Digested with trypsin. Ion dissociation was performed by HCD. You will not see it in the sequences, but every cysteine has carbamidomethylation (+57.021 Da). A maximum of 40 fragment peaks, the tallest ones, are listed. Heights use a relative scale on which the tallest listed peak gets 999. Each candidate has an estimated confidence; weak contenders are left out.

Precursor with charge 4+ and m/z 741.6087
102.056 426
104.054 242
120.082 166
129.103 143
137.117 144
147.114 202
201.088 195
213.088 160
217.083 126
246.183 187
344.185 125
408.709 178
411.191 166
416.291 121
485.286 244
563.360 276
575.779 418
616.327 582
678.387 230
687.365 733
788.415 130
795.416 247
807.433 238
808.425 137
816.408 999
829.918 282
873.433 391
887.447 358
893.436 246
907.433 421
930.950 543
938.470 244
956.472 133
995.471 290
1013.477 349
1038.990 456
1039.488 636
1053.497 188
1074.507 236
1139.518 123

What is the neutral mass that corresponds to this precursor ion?
Computed: 2962.406 Da. Method: (m/z − 1.00728) × 4.

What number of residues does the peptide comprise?
Number of residues: 27.

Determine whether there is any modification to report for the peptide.
The answer is no.

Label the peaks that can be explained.
147.11 is y1 +K, 246.18 is y2 +V, 416.29 is y4 +GL, 563.36 is y5 +F, 678.39 is y6 +D, 807.43 is y7 +E, 938.47 is y8 +M, 1053.50 is y9 +D, 575.78 is y10++ +P, 829.92 is y15++, 873.43 is y16++ +S, 930.95 is y17++ +D, 995.47 is y18++ +E, 1038.99 is y19++ +S, 1074.51 is y20++ +A, 485.29 is b4, 616.33 is b5 +M, 687.37 is b6 +A, 344.19 is b6++, 816.41 is b7 +E, 408.71 is b7++, 887.45 is b8 +A, 907.43 is b17++, 1013.48 is b19++ +PD, 129.10 is y1-H2O, 956.47 is b9-H2O, 788.42 is a7, 201.09 is internal AE, 213.09 is internal PD, 217.08 is internal SE, 102.06 is imm E, 104.05 is imm M, 120.08 is imm F, 1039.49 is y19++ 13C

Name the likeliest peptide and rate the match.
RQVTMAEASEDSPRPSAPDMEDFGLVK (99%)